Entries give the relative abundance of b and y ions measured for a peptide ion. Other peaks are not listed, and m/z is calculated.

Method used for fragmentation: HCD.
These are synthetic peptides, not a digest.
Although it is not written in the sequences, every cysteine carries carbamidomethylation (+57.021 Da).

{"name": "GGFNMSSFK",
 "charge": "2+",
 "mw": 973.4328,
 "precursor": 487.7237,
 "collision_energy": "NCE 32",
 "mz_array": [115.050, 147.113, 262.119, 294.181, 357.168, 376.162, 381.213, 430.702, 468.245, 507.202, 599.286, 713.329, 860.397],
 "intensity_array": [11, 28, 36, 30, 2, 5, 32, 5, 76, 3, 64, 100, 11],
 "annotation": ["b2", "y1", "b3", "y2", "y6^2+", "b4", "y3", "y7^2+", "y4", "b5", "y5", "y6", "y7"]}

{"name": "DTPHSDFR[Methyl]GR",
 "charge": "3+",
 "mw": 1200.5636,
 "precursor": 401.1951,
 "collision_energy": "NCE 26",
 "mz_array": [217.082, 275.166, 332.680, 376.196, 444.725, 451.194, 493.252, 549.326, 653.253, 751.385],
 "intensity_array": [6, 91, 1, 18, 37, 2, 100, 3, 4, 1],
 "annotation": ["b2", "y4^2+", "y5^2+", "y6^2+", "y7^2+", "b4", "y8^2+", "y4", "b6", "y6"]}

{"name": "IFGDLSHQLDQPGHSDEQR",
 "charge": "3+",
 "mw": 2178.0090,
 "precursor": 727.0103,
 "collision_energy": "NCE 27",
 "mz_array": [175.119, 261.160, 303.178, 386.173, 432.220, 433.208, 463.210, 527.239, 634.279, 641.295, 705.324, 771.338, 773.376, 773.853, 817.369, 828.359, 873.911, 874.405, 898.442, 925.412, 931.425, 938.927, 959.936, 1033.470, 1053.471, 1126.553, 1254.611],
 "intensity_array": [5, 21, 16, 11, 11, 11, 42, 21, 21, 11, 11, 11, 11, 26, 32, 11, 16, 21, 5, 32, 5, 11, 100, 26, 5, 26, 16],
 "annotation": ["y1", "b2", "y2", "y6^2+", "y3", "b4", "y8^2+", "y9^2+", "y5", "y11^2+", "y12^2+", "y6", "b14^2+", "y13^2+", "y14^2+", "y7", "y15^2+", "b16^2+", "b8", "y8", "y16^2+", "b17^2+", "y17^2+", "y18^2+", "y9", "b10", "b11"]}

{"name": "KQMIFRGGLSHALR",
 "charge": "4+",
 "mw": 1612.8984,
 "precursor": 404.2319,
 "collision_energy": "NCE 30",
 "mz_array": [175.119, 248.653, 257.161, 288.203, 292.169, 359.240, 371.881, 388.201, 405.733, 409.575, 419.229, 453.256, 459.753, 483.783, 495.942, 496.299, 501.285, 516.295, 557.317, 559.811, 583.331, 613.859, 628.340, 679.380, 810.458],
 "intensity_array": [28, 36, 3, 28, 19, 100, 6, 3, 8, 14, 3, 45, 3, 8, 11, 25, 3, 6, 42, 14, 14, 58, 2, 19, 3],
 "annotation": ["y1", "y4^2+", "b2", "y2", "y5^2+", "y3", "y10^3+", "b3", "y8^2+", "y11^3+", "b11^3+", "y12^3+", "b8^2+", "y9^2+", "y13^3+", "y4", "b4", "b9^2+", "y10^2+", "b10^2+", "y5", "y11^2+", "b11^2+", "y12^2+", "y8"]}

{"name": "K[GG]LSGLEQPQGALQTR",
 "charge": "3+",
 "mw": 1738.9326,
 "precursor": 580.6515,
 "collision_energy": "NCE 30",
 "mz_array": [175.119, 276.167, 307.187, 356.229, 371.708, 404.225, 435.743, 443.261, 484.264, 500.283, 517.309, 588.346, 613.367, 645.368, 742.409, 773.426, 783.418, 870.479, 998.538],
 "intensity_array": [4, 5, 2, 8, 7, 10, 84, 5, 1, 9, 15, 9, 33, 72, 27, 21, 1, 100, 1],
 "annotation": ["y1", "y2", "b5^2+", "b2", "b6^2+", "y3", "y8^2+", "b3", "b8^2+", "b4", "y4", "y5", "b5", "y6", "b6", "y7", "b14^2+", "y8", "y9"]}

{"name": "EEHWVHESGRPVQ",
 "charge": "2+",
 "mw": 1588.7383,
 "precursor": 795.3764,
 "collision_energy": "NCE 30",
 "mz_array": [147.076, 343.198, 396.151, 556.320, 582.231, 597.804, 624.281, 643.352, 666.334, 681.299, 722.342, 730.855, 772.395, 818.358, 909.454, 947.401, 1008.522, 1194.601, 1247.555],
 "intensity_array": [10, 7, 62, 11, 33, 7, 8, 27, 49, 26, 7, 8, 26, 8, 100, 8, 48, 29, 8],
 "annotation": ["y1", "y3", "b3", "y5", "b4", "y10^2+", "b10^2+", "y6", "y11^2+", "b5", "b12^2+", "y12^2+", "y7", "b6", "y8", "b7", "y9", "y10", "b10"]}

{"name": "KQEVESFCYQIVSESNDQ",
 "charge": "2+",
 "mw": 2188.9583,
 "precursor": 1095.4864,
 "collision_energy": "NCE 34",
 "mz_array": [147.076, 257.161, 262.103, 376.146, 386.203, 463.178, 485.272, 592.221, 614.314, 650.287, 679.253, 701.346, 778.321, 848.415, 1008.445, 1171.509, 1299.567, 1412.651],
 "intensity_array": [76, 16, 100, 30, 14, 38, 28, 7, 31, 9, 19, 20, 9, 35, 37, 25, 41, 20],
 "annotation": ["y1", "b2", "y2", "y3", "b3", "y4", "b4", "y5", "b5", "b10^2+", "y6", "b6", "y7", "b7", "b8", "b9", "b10", "b11"]}

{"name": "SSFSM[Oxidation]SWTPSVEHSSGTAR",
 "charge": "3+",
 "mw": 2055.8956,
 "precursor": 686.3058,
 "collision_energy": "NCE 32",
 "mz_array": [175.071, 175.119, 322.140, 358.178, 404.225, 409.172, 422.699, 472.233, 491.257, 515.749, 564.276, 578.289, 614.799, 707.839, 715.348, 751.355, 824.873, 844.391, 868.389, 943.459, 1030.491, 1127.544, 1228.592, 1501.703],
 "intensity_array": [7, 7, 5, 6, 2, 5, 4, 10, 11, 13, 100, 27, 45, 9, 29, 20, 4, 27, 9, 10, 14, 83, 17, 2],
 "annotation": ["b2", "y1", "b3", "y7^2+", "y4", "b4", "y8^2+", "y9^2+", "y5", "y10^2+", "y11^2+", "y6", "y12^2+", "y13^2+", "y7", "y14^2+", "y15^2+", "y8", "y16^2+", "y9", "y10", "y11", "y12", "y14"]}

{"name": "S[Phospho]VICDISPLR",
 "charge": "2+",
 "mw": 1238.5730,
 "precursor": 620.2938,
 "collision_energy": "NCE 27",
 "mz_array": [175.119, 267.074, 288.203, 380.158, 385.256, 430.718, 472.288, 487.260, 585.372, 700.399, 860.429, 973.514, 1072.582],
 "intensity_array": [5, 10, 1, 12, 20, 10, 38, 27, 20, 37, 100, 24, 2],
 "annotation": ["y1", "b2", "y2", "b3", "y3", "y7^2+", "y4", "y8^2+", "y5", "y6", "y7", "y8", "y9"]}

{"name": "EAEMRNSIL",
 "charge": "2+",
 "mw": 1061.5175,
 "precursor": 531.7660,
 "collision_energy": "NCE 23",
 "mz_array": [132.102, 201.087, 245.186, 330.130, 409.677, 466.219, 602.362, 733.403, 818.346, 862.445, 931.430, 933.482],
 "intensity_array": [100, 21, 40, 9, 37, 32, 15, 26, 81, 47, 63, 7],
 "annotation": ["y1", "b2", "y2", "b3", "b7^2+", "b8^2+", "y5", "y6", "b7", "y7", "b8", "y8"]}

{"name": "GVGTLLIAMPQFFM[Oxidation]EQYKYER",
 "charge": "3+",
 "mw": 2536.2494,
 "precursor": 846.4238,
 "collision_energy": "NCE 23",
 "mz_array": [157.097, 175.119, 315.166, 428.250, 467.225, 541.334, 654.419, 725.456, 792.861, 841.388, 856.496, 906.908, 942.426, 998.968, 1055.510, 1112.052, 1162.576, 1191.087, 1681.768],
 "intensity_array": [3, 5, 11, 14, 5, 16, 14, 8, 5, 86, 5, 59, 100, 100, 76, 27, 3, 14, 5],
 "annotation": ["b2", "y1", "b4", "b5", "y3", "b6", "b7", "b8", "y11^2+", "y12^2+", "b9", "y13^2+", "y14^2+", "y15^2+", "y16^2+", "y17^2+", "y18^2+", "y19^2+", "y12"]}

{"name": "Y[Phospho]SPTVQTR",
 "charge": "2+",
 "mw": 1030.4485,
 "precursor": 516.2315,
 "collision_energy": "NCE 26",
 "mz_array": [175.119, 276.167, 331.069, 351.201, 394.717, 404.225, 503.294, 529.169, 604.341, 628.238, 701.394, 788.426],
 "intensity_array": [1, 4, 6, 100, 6, 15, 11, 3, 8, 1, 37, 2],
 "annotation": ["y1", "y2", "b2", "y6^2+", "y7^2+", "y3", "y4", "b4", "y5", "b5", "y6", "y7"]}